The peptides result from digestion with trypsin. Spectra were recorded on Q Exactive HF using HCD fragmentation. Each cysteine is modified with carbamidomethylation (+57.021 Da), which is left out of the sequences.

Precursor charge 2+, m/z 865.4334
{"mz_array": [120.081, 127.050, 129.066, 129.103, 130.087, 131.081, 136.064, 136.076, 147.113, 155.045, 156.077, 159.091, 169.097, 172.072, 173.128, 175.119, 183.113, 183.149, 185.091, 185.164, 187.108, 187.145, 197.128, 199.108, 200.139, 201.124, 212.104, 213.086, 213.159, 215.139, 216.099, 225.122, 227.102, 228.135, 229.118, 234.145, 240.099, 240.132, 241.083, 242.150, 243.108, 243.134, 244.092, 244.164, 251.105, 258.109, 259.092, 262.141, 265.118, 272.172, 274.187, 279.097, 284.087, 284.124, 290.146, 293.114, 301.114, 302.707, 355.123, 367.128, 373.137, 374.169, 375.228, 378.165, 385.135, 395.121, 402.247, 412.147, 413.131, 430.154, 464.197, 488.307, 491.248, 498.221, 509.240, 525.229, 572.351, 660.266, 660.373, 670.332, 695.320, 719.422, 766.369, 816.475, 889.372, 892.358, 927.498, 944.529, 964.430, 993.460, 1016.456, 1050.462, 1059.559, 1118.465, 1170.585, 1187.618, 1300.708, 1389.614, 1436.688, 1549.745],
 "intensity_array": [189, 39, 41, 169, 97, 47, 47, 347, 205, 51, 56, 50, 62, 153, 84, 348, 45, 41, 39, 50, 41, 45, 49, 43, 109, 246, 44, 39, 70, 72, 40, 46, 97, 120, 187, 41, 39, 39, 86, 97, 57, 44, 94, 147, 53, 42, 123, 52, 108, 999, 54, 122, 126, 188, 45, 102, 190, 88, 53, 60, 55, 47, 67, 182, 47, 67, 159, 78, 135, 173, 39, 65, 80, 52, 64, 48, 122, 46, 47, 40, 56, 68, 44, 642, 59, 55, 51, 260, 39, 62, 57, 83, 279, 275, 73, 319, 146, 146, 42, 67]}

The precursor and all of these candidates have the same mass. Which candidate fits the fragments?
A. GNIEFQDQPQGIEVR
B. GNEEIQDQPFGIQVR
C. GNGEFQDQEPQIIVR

The answer is B, GNEEIQDQPFGIQVR. Count of matched b and y ions: 3 for A, 13 for B and 3 for C.

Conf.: firm, 99%
Interpreted peaks: 120.081 is imm(F); 155.045 is b2-NH3; 172.072 is b2; 175.119 is y1; 274.187 is y2; 284.087 is b3-NH3; 301.114 is b3; 355.123 is int. NEE-H2O; 373.137 is int. NEE; 402.247 is y3; 412.147 is b4-H2O; 413.131 is b4-NH3; 430.154 is b4; 525.229 is b5-H2O; 572.351 is y5; 719.422 is y6; 816.475 is y7; 927.498 is y8-NH3; 944.529 is y8; 1059.559 is y9; 1170.585 is y10-NH3; 1187.618 is y10; 1300.708 is y11